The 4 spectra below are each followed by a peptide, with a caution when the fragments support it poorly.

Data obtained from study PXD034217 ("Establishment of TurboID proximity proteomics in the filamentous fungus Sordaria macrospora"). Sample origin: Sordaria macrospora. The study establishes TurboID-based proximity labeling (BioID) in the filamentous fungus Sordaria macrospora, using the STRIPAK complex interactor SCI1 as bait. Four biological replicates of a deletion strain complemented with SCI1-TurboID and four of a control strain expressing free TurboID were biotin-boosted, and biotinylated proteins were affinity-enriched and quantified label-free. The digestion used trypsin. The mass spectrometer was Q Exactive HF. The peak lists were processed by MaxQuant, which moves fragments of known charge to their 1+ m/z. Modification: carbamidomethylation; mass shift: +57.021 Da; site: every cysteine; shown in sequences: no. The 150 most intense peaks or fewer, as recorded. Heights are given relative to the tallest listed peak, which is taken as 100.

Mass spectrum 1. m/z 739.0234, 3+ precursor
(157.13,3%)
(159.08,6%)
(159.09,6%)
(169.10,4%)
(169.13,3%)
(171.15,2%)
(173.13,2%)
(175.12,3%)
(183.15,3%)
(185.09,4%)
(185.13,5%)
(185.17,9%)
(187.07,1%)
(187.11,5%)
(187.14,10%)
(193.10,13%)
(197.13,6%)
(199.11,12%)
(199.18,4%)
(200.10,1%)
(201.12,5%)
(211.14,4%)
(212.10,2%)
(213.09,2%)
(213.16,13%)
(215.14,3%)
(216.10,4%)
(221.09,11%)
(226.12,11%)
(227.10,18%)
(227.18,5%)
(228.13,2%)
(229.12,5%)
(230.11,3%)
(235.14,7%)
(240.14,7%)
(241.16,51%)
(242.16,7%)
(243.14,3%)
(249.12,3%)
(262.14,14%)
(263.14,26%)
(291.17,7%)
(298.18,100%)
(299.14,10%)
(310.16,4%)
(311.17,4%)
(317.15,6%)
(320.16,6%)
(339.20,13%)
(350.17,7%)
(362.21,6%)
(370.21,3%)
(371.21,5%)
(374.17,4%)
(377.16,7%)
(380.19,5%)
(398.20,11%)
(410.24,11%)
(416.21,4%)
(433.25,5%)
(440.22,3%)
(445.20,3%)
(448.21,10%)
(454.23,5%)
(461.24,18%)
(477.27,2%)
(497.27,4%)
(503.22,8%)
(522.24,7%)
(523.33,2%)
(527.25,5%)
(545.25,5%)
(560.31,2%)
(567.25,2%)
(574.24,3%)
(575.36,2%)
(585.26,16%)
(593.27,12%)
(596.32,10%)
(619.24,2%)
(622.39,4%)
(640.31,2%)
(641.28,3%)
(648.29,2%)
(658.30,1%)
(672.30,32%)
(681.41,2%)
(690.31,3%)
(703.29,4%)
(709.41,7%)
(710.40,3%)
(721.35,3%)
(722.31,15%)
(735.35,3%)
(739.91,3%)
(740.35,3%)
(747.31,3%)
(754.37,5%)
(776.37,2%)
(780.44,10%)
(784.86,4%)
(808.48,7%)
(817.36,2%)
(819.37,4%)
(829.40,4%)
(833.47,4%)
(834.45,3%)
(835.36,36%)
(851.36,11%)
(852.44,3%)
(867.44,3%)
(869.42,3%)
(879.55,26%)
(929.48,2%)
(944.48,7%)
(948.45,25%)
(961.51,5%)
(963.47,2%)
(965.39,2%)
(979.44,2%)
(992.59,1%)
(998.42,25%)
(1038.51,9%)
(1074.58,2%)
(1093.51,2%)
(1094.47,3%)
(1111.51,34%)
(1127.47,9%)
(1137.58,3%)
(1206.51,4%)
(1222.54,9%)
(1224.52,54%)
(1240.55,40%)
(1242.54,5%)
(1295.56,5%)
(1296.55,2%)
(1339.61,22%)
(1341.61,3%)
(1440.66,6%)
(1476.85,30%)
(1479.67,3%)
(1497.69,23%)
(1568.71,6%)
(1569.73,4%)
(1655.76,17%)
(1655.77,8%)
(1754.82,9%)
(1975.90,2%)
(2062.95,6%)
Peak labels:
* 298.18 = b3
* 241.16 = b2
* 1240.55 = y10
* 835.36 = y7
* 1111.51 = y9
* 672.30 = y6
* 263.14 = int(YV)
* 948.45 = y8
* 1497.69 = y13
* 1339.61 = y11
* 461.24 = b4
* 1655.76 = y15
* 585.26 = y5
* 262.14 = y2
* 213.16 = a2
* 193.10 = int(GY-CO)
* 221.09 = int(GY)
* 448.21 = y4
* 1754.82 = y16
* 1222.54 = y10-H2O
* 235.14 = int(YV-CO)
* 242.16 = b2 isotope
* 377.16 = y3
* 350.17 = int(YVS)
* 159.08 = int(SA)
* 1440.66 = y12
* 317.15 = int(SAGT)
* 320.16 = int(VGY)
* 1568.71 = y14
* 201.12 = int(TV)
* 527.25 = int(YLYS)
* 229.12 = int(VE)
* 187.11 = int(VS)
* 784.86 = y14 2+
* 819.37 = y15-H2O 2+
* 216.10 = int(SAG)
* 169.10 = int(VS-H2O)
* 440.22 = int(YLY)
* 1479.67 = y13-H2O
* 230.11 = int(AGT)
* 1094.47 = y9-NH3
* 979.44 = y18-NH3 2+
* 173.13 = int(TV-CO)
* 212.10 = int(AGT-H2O)
* 567.25 = y5-H2O
* 817.36 = y7-H2O
* 1093.51 = y9-H2O
* 560.31 = b5
* 187.07 = int(AD)
Proposed sequence: [Formyl]-LVGYVSAGTVEYLYSHADDK
Match confidence: 85%
Close rivals: nothing close
Calculated mass: 2214.0481 Da
Explained intensity: 51%
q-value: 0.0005
Species: Sordaria macrospora

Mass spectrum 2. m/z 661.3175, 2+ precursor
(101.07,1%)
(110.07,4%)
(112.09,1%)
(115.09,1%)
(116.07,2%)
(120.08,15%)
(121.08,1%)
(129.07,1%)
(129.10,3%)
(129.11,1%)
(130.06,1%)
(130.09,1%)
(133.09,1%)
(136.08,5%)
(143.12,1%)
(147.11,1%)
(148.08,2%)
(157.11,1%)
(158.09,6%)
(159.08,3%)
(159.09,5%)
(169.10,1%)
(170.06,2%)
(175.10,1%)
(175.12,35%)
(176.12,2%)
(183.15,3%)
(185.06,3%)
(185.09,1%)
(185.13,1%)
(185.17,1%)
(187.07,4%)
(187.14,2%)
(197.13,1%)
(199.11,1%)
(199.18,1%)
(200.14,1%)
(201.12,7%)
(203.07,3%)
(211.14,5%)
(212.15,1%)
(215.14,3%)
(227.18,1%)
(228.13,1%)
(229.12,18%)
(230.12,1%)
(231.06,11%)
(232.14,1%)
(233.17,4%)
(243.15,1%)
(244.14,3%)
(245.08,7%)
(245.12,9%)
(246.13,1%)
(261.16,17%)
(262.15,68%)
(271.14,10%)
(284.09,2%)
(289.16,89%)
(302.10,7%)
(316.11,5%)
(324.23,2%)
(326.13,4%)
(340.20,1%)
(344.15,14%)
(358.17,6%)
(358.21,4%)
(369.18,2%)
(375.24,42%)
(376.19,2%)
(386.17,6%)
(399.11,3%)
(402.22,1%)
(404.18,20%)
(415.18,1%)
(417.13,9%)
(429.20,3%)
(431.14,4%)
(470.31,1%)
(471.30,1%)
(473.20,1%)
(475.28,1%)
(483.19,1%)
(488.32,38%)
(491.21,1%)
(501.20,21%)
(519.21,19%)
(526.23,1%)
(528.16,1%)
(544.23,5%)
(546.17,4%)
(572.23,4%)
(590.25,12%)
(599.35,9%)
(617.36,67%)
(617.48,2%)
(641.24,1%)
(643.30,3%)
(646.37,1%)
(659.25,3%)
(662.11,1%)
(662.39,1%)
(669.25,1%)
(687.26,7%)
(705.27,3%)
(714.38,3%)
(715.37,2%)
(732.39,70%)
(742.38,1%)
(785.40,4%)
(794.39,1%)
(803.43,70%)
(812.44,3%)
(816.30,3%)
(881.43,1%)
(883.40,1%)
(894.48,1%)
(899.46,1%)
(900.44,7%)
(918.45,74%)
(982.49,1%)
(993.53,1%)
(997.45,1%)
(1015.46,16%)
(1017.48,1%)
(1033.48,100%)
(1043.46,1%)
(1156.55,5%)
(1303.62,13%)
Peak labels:
* 1033.48 = y9
* 289.16 = b2
* 918.45 = y8
* 732.39 = y6
* 803.43 = y7
* 262.15 = y2
* 617.36 = y5
* 375.24 = y3
* 488.32 = y4
* 175.12 = y1
* 501.20 = b4-H2O
* 404.18 = b3
* 519.21 = b4
* 229.12 = int(LD)
* 261.16 = a2
* 1015.46 = y9-H2O
* 120.08 = Imm-F
* 344.15 = int(LDD)
* 590.25 = b5
* 231.06 = int(DD)
* 271.14 = b2-H2O
* 417.13 = int(DDAD)
* 245.12 = y2-NH3
* 599.35 = y5-H2O
* 302.10 = int(DDA)
* 245.08 = int(DE)
* 201.12 = int(LS)
* 900.44 = y8-H2O
* 687.26 = b6-H2O
* 158.09 = y1-NH3
* 386.17 = b3-H2O
* 316.11 = int(ADE)
* 358.21 = y3-NH3
* 572.23 = b5-H2O
* 431.14 = int(DADE)
* 187.07 = int(DA)
* 429.20 = int(ADEL)
* 203.07 = int(DD-CO)
* 714.38 = y6-H2O
* 159.08 = int(DA-CO)
* 705.27 = b6
* 816.30 = b7-H2O
* 244.14 = y2-H2O
* 376.19 = a3
* 715.37 = y6-NH3
* 148.08 = a1
* 176.12 = y1 isotope
* 227.18 = int(LL)
* 112.09 = Imm-R-NH3
* 199.18 = int(LL-CO)
* 491.21 = a4
* 402.22 = y7 2+
* 415.18 = int(LDDA)
* 246.13 = y2-NH3 isotope
* 470.31 = y4-H2O
* 157.11 = y1-H2O
* 121.08 = Imm-F isotope
* 129.11 = Imm-R
Proposed sequence: [Formyl]-FLDDADELLSR
Match confidence: 55%
Close rivals: nothing close

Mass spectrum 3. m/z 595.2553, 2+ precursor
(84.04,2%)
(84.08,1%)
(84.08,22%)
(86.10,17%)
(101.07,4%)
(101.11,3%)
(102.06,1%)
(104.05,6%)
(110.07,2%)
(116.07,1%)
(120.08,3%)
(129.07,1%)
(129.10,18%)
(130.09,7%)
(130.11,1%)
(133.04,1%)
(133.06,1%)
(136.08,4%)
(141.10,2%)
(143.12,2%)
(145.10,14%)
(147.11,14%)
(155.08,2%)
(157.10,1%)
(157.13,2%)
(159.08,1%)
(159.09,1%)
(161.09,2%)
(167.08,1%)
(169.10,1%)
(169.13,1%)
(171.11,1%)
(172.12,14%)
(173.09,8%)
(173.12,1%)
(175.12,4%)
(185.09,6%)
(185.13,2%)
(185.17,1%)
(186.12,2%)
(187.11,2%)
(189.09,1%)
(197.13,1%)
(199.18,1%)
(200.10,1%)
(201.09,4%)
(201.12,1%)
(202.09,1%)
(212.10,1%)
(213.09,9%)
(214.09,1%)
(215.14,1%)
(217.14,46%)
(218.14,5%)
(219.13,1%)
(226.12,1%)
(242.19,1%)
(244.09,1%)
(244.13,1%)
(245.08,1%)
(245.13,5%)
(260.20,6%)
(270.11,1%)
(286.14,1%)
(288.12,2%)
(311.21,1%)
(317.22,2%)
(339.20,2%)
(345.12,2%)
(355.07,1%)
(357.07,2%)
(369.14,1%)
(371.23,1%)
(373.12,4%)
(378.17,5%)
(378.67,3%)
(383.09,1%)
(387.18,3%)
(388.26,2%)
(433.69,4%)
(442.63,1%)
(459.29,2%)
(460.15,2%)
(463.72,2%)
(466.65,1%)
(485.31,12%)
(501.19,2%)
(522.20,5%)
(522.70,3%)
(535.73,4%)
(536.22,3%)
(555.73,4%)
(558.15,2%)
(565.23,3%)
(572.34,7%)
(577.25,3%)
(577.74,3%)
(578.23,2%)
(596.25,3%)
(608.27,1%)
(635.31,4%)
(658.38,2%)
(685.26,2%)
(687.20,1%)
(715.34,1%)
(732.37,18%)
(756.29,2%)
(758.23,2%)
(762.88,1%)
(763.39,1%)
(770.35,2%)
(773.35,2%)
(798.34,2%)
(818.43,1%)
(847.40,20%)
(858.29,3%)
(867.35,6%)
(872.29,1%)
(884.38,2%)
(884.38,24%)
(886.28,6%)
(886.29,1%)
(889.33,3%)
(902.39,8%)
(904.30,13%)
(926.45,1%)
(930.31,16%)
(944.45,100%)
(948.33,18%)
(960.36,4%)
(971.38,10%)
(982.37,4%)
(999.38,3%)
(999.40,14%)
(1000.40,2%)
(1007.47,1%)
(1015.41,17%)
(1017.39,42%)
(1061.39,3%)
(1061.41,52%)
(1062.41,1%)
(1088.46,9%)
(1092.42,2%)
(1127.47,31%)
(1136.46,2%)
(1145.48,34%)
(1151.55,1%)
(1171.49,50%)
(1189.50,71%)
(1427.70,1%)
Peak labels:
* 1189.50 = p
* 884.38 = y7-H2O
* 84.08 = Imm-K-NH3
* 129.10 = y1-H2O
* 86.10 = Imm-L/I
* 930.31 = b8
* 147.11 = y1
* 145.10 = a2
* 1088.46 = y9
* 173.09 = b2
* 902.39 = y7
* 130.09 = y1-NH3
* 260.20 = y2
* 378.17 = y6-H2O 2+
* 101.07 = Imm-Q
* 535.73 = y9-H2O 2+
* 120.08 = Imm-F
* 536.22 = y9-NH3 2+
* 378.67 = y6-NH3 2+
* 387.18 = y6 2+
* 101.11 = Imm-K
* 773.35 = y6
* 84.04 = Imm-E-H2O
* 288.12 = b3
* 459.29 = y4
* 388.26 = y3
* 155.08 = b2-H2O
* 608.27 = y5-H2O
* 371.23 = y3-NH3
* 130.11 = y1-H2O isotope
* 102.06 = Imm-E
* 242.19 = y2-H2O
* 270.11 = b3-H2O
Proposed sequence: TADEFEAQLK, carrying a calcium ion in place of two protons (+37.947 Da) at an undetermined site
Match confidence: 90%
Close rivals: nothing close
Species: Sordaria macrospora

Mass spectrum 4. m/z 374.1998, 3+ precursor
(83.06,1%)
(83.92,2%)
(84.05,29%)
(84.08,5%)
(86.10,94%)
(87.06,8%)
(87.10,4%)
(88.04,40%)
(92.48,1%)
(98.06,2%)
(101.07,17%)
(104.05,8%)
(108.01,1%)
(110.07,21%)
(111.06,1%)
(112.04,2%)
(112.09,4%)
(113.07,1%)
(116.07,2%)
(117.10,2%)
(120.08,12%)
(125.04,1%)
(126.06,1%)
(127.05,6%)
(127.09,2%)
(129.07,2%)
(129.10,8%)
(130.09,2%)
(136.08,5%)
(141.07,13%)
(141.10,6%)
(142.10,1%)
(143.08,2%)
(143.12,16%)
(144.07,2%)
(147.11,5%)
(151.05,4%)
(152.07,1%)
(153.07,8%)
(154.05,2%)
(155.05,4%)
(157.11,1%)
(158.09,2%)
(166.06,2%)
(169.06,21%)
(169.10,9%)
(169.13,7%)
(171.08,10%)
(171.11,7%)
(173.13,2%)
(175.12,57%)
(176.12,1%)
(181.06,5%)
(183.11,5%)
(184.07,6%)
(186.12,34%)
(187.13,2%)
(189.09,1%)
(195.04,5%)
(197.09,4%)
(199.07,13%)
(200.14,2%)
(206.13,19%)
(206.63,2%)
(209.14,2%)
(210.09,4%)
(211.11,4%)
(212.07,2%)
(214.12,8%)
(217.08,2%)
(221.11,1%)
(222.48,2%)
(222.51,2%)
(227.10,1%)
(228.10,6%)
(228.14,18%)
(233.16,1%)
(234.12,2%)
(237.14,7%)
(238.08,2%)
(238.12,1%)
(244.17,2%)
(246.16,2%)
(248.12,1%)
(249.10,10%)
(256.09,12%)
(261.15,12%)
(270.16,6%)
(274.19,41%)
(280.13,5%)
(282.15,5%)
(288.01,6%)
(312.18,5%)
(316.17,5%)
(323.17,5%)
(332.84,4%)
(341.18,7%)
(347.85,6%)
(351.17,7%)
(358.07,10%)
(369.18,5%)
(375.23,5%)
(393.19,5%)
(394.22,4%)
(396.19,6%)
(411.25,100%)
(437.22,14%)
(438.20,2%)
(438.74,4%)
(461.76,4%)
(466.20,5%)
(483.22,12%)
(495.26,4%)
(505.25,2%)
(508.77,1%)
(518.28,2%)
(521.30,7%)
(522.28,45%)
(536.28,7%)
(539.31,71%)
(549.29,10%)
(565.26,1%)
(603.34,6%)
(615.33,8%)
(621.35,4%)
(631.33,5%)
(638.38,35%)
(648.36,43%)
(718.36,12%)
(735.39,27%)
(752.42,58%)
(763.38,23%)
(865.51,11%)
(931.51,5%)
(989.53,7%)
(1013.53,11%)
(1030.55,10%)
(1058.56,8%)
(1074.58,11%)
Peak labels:
* 411.25 = y3
* 86.10 = Imm-L/I
* 539.31 = y4
* 752.42 = y6
* 175.12 = y1
* 522.28 = y4-NH3
* 274.19 = y2
* 638.38 = y5
* 186.12 = int(NV-CO)
* 84.05 = Imm-Q-NH3
* 735.39 = y6-NH3
* 110.07 = Imm-H
* 206.13 = y3 2+
* 228.14 = int(LN)
* 101.07 = Imm-Q
* 143.12 = int(GL-CO)
* 199.07 = b2
* 483.22 = b5
* 256.09 = b3
* 865.51 = y7
* 171.08 = a2
* 87.06 = Imm-N
* 214.12 = int(NV)
* 237.14 = int(HV)
* 521.30 = y4-H2O
* 171.11 = int(GL)
* 351.17 = b4-H2O
* 270.16 = y4 2+
* 228.10 = a3
* 466.20 = b5-NH3
* 181.06 = b2-H2O
* 369.18 = b4
* 461.76 = y8 2+
* 621.35 = y5-NH3
* 87.10 = Imm-L/I isotope
* 394.22 = y3-NH3
* 112.09 = Imm-R-NH3
* 209.14 = int(HV-CO)
* 200.14 = int(LN-CO)
* 238.08 = b3-H2O
* 158.09 = y1-NH3
* 187.13 = int(NV-CO) isotope
* 206.63 = y3 2+ isotope
* 565.26 = b6-NH3
* 176.12 = y1 isotope
* 157.11 = y1-H2O
Proposed sequence: D[Dehydrated]TGLNVQHVR
Match confidence: 65%
Close rivals: DT[Dehydrated]GLNVQHVR (confidence 20%)
Species: Sordaria macrospora